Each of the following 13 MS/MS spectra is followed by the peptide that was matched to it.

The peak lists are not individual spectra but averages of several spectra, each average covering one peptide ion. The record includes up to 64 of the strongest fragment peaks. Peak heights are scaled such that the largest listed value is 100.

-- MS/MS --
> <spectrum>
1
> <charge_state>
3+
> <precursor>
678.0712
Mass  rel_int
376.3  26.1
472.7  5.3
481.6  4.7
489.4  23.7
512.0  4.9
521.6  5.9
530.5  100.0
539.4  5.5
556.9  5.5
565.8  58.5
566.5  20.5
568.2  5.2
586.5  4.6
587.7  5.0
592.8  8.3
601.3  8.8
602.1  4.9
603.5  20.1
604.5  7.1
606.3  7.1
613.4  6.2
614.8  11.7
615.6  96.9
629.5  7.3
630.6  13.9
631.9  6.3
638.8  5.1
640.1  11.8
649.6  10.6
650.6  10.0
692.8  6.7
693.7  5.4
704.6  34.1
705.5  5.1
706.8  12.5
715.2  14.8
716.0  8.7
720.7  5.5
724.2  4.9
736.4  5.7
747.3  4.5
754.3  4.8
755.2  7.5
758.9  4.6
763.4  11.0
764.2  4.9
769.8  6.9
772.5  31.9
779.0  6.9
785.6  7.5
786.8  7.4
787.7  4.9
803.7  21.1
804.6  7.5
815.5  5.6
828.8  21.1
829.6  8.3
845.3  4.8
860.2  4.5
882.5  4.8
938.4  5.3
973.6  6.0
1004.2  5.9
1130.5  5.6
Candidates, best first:
1. [TMT6plex]-RGISMAVDAVVTNLK[TMT6plex], 0.99
Elemental formula: C83[13C]8H160N22[15N]2O25S
Identified fragments: 376.3 is y1, 489.4 is y2, 530.5 is b8++, 539.4 is b3-NH3, 565.8 is b9++, 603.5 is y3, 604.5 is y3 isotope, 615.6 is b10++, 704.6 is y4, 705.5 is y4 isotope, 706.8 is b12-H2O++, 772.5 is b13++, 785.6 is y5-H2O, 803.7 is y5, 804.6 is y5 isotope, 973.6 is y7

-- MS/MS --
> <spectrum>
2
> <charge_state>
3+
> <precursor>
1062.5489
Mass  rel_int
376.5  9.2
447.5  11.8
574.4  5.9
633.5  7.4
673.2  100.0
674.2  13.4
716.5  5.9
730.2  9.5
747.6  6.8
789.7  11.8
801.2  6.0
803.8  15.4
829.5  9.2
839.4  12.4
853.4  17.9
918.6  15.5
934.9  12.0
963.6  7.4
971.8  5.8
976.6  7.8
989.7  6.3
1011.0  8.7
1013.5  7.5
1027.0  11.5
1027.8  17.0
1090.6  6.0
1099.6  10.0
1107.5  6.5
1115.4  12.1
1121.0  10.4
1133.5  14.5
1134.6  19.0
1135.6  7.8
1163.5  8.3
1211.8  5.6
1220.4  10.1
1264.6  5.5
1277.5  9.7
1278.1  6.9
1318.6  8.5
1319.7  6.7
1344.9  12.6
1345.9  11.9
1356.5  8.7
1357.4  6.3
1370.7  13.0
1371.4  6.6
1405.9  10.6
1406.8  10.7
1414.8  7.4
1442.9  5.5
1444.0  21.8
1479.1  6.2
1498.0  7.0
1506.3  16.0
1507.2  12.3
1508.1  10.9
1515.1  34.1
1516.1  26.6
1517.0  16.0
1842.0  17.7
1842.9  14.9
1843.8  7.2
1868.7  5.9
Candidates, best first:
1. [TMT6plex]-AGPFGGIFRPDNFVYGQSGAGNNWAK[TMT6plex], 0.99
Elemental formula: C141[13C]8H215N37[15N]2O39
Identified fragments: 376.5 is y1, 447.5 is y2, 574.4 is a4, 633.5 is y3, 673.2 is b11++, 716.5 is b6, 730.2 is b12++, 747.6 is y4, 803.8 is b13++, 829.5 is b7, 853.4 is b14++, 918.6 is y6, 934.9 is b15++, 976.6 is b8, 989.7 is y7, 1027.0 is b17++, 1027.8 is y17++, 1133.5 is y9, 1134.6 is b20++, 1163.5 is b21++, 1220.4 is b22++, 1264.6 is y21++, 1277.5 is b23++, 1318.6 is y11, 1319.7 is y11 isotope, 1344.9 is b11, 1345.9 is b11 isotope, 1405.9 is b25++ or y24-H2O++, 1414.8 is y24++, 1842.0 is y15, 1842.9 is y15 isotope

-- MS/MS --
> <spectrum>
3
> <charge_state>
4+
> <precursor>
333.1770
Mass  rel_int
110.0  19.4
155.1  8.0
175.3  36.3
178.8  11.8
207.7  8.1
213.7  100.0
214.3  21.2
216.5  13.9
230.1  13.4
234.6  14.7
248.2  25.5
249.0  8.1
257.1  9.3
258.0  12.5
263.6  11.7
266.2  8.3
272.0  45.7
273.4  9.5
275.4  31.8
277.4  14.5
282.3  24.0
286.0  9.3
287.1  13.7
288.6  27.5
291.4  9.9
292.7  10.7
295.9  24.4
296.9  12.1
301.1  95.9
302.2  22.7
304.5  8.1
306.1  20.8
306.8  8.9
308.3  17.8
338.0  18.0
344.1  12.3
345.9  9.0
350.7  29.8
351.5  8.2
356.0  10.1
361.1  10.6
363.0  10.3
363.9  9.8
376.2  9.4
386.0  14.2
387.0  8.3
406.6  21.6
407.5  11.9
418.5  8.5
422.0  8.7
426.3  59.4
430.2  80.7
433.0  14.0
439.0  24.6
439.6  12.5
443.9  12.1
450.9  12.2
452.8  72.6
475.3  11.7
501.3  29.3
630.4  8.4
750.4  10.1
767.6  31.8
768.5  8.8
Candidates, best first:
1. [TMT6plex]-AEAEHHPGPR, 0.99
Elemental formula: C54[13C]4H89N18[15N]O17
Identified fragments: 110.0 is Imm-H, 175.3 is y1, 213.7 is y4++, 272.0 is y2, 282.3 is y5++, 301.1 is b1 or y8+++, 350.7 is y6++, 426.3 is y4, 430.2 is b2, 450.9 is y8++, 452.8 is b6++, 501.3 is b3 or b7++, 630.4 is b4, 767.6 is b5, 768.5 is b5 isotope

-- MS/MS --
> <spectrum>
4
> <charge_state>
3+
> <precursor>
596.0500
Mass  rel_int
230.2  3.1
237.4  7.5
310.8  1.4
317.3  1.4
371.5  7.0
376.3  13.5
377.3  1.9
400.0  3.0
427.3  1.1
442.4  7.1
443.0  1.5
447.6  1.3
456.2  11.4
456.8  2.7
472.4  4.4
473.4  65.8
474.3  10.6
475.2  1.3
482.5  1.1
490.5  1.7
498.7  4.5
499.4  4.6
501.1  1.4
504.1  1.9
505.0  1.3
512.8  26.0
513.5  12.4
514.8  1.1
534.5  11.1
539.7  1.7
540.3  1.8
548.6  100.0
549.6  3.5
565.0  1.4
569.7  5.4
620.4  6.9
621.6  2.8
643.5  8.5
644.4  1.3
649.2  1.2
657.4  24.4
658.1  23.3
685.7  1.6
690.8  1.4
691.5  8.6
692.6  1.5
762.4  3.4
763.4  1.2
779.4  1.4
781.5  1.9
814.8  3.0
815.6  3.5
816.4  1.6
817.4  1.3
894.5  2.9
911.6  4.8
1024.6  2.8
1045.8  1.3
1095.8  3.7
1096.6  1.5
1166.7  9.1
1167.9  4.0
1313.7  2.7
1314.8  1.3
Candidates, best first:
1. [TMT6plex]-IRIEGLLAAFPK[TMT6plex], 0.99
Elemental formula: C79[13C]8H146N18[15N]2O19
Identified fragments: 237.4 is y2++, 371.5 is b4++, 376.3 is y1, 377.3 is y1 isotope, 400.0 is b5++, 456.2 is b6++, 473.4 is y2, 474.3 is y2 isotope, 499.4 is b2, 512.8 is b7++, 548.6 is b8++, 620.4 is y3, 621.6 is y3 isotope, 657.4 is b10++, 691.5 is y4, 692.6 is y4 isotope, 762.4 is y5, 763.4 is y5 isotope, 911.6 is b6, 1024.6 is b7, 1095.8 is b8, 1096.6 is b8 isotope, 1166.7 is b9, 1167.9 is b9 isotope

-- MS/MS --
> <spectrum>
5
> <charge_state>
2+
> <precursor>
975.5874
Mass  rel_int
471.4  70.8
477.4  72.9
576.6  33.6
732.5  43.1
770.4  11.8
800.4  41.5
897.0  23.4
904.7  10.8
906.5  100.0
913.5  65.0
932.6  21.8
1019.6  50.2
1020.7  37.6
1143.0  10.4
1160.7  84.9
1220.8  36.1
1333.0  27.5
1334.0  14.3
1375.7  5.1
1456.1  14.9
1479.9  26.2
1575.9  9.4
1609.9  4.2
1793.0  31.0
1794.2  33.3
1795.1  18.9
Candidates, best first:
1. [TMT6plex]-LQFLSLLDNTVTK[TMT6plex], 0.99
Elemental formula: C84[13C]8H154N18[15N]2O25
Identified fragments: 471.4 is b2, 477.4 is y2, 576.6 is y3, 800.4 is b5-H2O, 906.5 is y6, 913.5 is b6-H2O, 1019.6 is y7, 1020.7 is y7 isotope, 1333.0 is y10, 1334.0 is y10 isotope, 1456.1 is b11-H2O, 1479.9 is y11

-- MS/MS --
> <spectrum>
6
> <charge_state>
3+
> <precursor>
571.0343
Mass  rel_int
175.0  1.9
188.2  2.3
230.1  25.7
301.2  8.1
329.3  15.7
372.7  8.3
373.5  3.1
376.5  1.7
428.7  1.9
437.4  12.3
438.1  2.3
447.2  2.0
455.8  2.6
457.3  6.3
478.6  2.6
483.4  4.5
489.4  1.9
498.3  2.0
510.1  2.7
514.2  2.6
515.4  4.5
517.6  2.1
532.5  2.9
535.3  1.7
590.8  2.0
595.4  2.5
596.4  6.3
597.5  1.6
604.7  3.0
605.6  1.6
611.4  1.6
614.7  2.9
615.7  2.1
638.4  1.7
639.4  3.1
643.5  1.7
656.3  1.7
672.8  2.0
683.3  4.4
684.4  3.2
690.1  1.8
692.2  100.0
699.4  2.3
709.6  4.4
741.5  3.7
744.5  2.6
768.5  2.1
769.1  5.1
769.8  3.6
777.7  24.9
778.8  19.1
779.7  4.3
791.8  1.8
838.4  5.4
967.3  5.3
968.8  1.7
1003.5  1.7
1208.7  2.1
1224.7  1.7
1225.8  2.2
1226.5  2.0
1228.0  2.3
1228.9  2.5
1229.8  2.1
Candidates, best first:
1. [TMT6plex]-VPGIIEELVK[TMT6plex]R, 0.99
Elemental formula: C73[13C]8H141N17[15N]2O20
Identified fragments: 301.2 is a1, 329.3 is b1, 372.7 is y7+++ or y4++, 437.4 is y5++, 483.4 is b3, 515.4 is y2-NH3, 596.4 is b4, 597.5 is b4 isotope, 692.2 is y10++, 709.6 is b5, 744.5 is y4, 769.1 is b10++, 838.4 is b6, 1228.9 is y8, 1229.8 is y8 isotope

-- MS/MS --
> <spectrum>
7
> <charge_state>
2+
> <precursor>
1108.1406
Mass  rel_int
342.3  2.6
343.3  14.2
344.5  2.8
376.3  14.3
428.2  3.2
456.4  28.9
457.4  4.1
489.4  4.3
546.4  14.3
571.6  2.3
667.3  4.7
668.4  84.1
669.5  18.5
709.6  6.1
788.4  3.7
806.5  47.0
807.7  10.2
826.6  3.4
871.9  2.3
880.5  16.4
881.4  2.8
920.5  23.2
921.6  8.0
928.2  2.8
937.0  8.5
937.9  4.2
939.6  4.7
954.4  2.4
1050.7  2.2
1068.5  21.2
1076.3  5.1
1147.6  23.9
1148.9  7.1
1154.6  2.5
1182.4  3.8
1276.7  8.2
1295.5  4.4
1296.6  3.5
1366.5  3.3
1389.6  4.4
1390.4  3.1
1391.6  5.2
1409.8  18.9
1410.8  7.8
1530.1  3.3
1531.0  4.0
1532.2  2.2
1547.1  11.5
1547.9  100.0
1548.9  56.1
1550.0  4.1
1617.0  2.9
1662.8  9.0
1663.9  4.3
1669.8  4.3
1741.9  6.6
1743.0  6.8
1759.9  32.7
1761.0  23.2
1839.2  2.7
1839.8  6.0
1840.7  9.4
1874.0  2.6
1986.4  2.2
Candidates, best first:
1. [TMT6plex]-ILPN[Deamidated]GTLEGGINPYGIK[TMT6plex], 0.99
Elemental formula: C96[13C]8H169N21[15N]2O29
Identified fragments: 343.3 is b1, 376.3 is y1, 428.2 is a2, 456.4 is b2, 457.4 is b2 isotope, 489.4 is y2, 546.4 is y3, 668.4 is b4, 669.5 is b4 isotope, 709.6 is y4, 788.4 is y5-H2O, 806.5 is y5, 807.7 is y5 isotope, 826.6 is b6, 880.5 is y15++, 920.5 is y6, 937.0 is y16++, 939.6 is b7, 1050.7 is b8-H2O, 1068.5 is b8, 1147.6 is y9, 1154.6 is a10, 1276.7 is y10, 1409.8 is b12, 1410.8 is b12 isotope, 1547.9 is y13, 1548.9 is y13 isotope, 1662.8 is y14, 1663.9 is y14 isotope, 1669.8 is b14, 1741.9 is y15-H2O, 1759.9 is y15, 1761.0 is y15 isotope

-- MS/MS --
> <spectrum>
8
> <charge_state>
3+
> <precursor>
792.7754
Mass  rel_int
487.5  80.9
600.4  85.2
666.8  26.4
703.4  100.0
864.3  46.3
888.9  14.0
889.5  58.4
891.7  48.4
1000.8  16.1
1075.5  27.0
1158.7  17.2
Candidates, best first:
1. [TMT6plex]-GGLVFWADTVGAPYIHSK[TMT6plex], 0.90
Elemental formula: C107[13C]8H172N24[15N]2O28
Identified fragments: 487.5 is y6++, 600.4 is y3, 666.8 is b11++, 703.4 is b5, 888.9 is b15++, 889.5 is b6, 1000.8 is b17++, 1075.5 is b8, 1158.7 is b9-H2O

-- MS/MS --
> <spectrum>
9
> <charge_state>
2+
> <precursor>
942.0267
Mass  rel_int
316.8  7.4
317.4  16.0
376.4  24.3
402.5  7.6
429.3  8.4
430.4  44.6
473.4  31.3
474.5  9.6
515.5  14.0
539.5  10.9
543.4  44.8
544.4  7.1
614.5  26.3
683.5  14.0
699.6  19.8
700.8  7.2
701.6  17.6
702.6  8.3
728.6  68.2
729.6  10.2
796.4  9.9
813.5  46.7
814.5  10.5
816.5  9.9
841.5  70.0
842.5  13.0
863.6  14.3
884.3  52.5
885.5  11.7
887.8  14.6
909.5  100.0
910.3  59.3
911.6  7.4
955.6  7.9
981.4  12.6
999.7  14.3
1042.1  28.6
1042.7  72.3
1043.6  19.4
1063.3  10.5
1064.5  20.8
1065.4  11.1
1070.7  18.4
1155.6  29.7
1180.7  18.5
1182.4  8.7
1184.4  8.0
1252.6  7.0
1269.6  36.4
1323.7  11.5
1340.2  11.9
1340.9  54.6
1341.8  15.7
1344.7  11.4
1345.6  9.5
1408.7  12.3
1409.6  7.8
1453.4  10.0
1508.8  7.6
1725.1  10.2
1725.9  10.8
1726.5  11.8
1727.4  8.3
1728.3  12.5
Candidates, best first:
1. [TMT6plex]-SLIANLSAANC[Carbamidomethyl]YK[TMT6plex], 0.99
Elemental formula: C77[13C]8H141N19[15N]2O24S
Identified fragments: 317.4 is b1, 376.4 is y1, 402.5 is a2, 430.4 is b2, 515.5 is a3, 539.5 is y2, 543.4 is b3, 544.4 is b3 isotope, 614.5 is b4, 699.6 is y3, 700.8 is y3 isotope, 728.6 is b5, 729.6 is b5 isotope, 796.4 is y4-NH3, 813.5 is y4, 814.5 is y4 isotope, 841.5 is b6, 842.5 is b6 isotope, 884.3 is y5, 885.5 is y5 isotope, 911.6 is b7-NH3, 955.6 is y6, 999.7 is b8, 1042.7 is y7, 1043.6 is y7 isotope, 1070.7 is b9, 1155.6 is y8, 1252.6 is y9-NH3, 1269.6 is y9, 1323.7 is y10-NH3, 1340.9 is y10, 1341.8 is y10 isotope, 1344.7 is b11, 1345.6 is b11 isotope

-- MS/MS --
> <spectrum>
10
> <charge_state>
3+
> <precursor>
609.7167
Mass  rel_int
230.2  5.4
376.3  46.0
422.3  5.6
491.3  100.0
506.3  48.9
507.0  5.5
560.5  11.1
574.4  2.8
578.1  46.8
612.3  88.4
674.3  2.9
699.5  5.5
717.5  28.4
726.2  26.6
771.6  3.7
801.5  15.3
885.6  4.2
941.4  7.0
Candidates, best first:
1. [TMT6plex]-TVSGVAGPLVILDK[TMT6plex], 0.99
Elemental formula: C78[13C]8H149N17[15N]2O23
Identified fragments: 376.3 is y1, 491.3 is y2, 506.3 is b9++, 574.4 is b4, 578.1 is y9++, 612.3 is b11++, 717.5 is y4, 726.2 is b13++, 801.5 is b7

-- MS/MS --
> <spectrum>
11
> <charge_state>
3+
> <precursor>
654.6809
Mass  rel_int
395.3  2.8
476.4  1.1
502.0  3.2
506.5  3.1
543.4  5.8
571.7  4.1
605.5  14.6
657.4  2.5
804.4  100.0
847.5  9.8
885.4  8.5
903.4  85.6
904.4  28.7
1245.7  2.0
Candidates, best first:
1. [TMT6plex]-FGAVLENVVFDEHTR, 0.90
Elemental formula: C86[13C]4H137N22[15N]O26
Identified fragments: 395.3 is y3-H2O, 502.0 is y8++, 657.4 is y5, 804.4 is y6, 885.4 is b14-H2O++ or y7-H2O, 903.4 is y7, 904.4 is y7 isotope, 1245.7 is y10

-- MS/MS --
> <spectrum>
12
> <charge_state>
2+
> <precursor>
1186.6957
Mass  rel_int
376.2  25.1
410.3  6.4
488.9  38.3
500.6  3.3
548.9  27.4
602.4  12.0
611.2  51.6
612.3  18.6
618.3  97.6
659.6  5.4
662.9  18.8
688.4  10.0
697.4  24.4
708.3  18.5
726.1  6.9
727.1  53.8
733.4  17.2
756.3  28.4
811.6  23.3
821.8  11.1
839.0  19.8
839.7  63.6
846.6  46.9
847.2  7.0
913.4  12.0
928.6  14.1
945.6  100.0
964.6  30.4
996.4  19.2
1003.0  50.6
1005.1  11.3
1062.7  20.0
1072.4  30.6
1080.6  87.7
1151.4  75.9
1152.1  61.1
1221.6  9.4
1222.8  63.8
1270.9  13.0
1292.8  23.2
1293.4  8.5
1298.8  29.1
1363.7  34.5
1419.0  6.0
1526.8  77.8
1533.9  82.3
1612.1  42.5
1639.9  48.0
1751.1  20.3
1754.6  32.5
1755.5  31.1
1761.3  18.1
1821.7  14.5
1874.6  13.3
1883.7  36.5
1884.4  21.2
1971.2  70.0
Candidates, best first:
1. [TMT6plex]-TAPINIGLAAFEVIDEIK[TMT6plex], 0.99
Elemental formula: C104[13C]8H184N22[15N]2O31
Identified fragments: 376.2 is y1, 618.3 is y3, 708.3 is b5-H2O, 733.4 is y4, 811.6 is a6, 839.7 is b6, 846.6 is y5, 928.6 is y6-NH3 or y15-H2O++, 945.6 is y6, 1062.7 is b9-H2O, 1080.6 is b9, 1221.6 is y8, 1292.8 is y9, 1298.8 is b11, 1363.7 is y10, 1526.8 is b13, 1533.9 is y12, 1639.9 is b14, 1971.2 is y16

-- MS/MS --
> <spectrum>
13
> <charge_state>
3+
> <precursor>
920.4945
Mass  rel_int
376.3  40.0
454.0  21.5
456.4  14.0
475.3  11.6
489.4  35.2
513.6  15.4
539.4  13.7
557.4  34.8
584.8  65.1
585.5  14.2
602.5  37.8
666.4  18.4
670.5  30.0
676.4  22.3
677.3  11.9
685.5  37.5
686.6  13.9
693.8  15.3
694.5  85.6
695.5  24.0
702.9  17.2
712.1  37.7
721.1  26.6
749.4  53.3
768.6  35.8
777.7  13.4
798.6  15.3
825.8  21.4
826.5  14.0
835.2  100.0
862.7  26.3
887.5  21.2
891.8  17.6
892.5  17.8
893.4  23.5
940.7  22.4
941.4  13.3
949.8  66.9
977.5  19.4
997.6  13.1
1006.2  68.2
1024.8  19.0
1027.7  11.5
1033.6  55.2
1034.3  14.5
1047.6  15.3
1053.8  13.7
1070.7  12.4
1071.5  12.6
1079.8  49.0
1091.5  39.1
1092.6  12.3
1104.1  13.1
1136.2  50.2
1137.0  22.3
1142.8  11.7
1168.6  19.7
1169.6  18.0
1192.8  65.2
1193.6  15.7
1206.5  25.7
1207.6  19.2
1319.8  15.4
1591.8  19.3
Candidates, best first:
1. [TMT6plex]-IITHPN[Deamidated]FN[Deamidated]GNTLDNDIM[Oxidation]LIK[TMT6plex], 0.95
Elemental formula: C117[13C]8H201N27[15N]2O38S
Identified fragments: 376.3 is y1, 454.0 is b6++, 456.4 is b2, 489.4 is y2, 539.4 is b3-H2O, 557.4 is b3, 584.8 is b8++, 602.5 is y3, 670.5 is b10++, 676.4 is b4-H2O, 677.3 is b4-H2O isotope, 694.5 is b4, 695.5 is b4 isotope, 712.1 is b11-H2O++, 721.1 is b11++, 749.4 is y4, 777.7 is b12++, 835.2 is b13++, 862.7 is y5, 891.8 is b14++, 940.7 is b15-H2O++, 949.8 is b15++, 977.5 is y6, 1006.2 is b16++, 1033.6 is y16++, 1070.7 is b17-H2O++, 1079.8 is b17++, 1091.5 is y7, 1092.6 is y7 isotope, 1136.2 is b18++, 1168.6 is b8, 1169.6 is b8 isotope, 1192.8 is b19++, 1206.5 is y8, 1319.8 is y9, 1591.8 is y12

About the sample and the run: Derived from Zea mays. The method of fragmentation was CID. Fragment tolerance: 0.5 m/z.